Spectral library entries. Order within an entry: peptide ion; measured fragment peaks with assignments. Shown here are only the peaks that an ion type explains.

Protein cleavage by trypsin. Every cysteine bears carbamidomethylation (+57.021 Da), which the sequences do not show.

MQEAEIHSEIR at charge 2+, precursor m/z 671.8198
175.122	44	y1
260.105	47	b2
288.206	35	y2
330.134	18	int(EAE)
442.236	18	y7^2
504.282	29	y4
641.347	70	y5
754.429	100	y6
865.472	18	y7-H2O
883.453	35	y7
954.482	71	y8
1065.553	18	y9-H2O
Confidence: 0.99

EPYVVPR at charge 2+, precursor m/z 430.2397
272.177	61	y2
354.214	33	y3-NH3
371.243	100	y3
470.299	55	y4
633.370	78	y5
Confidence: 0.98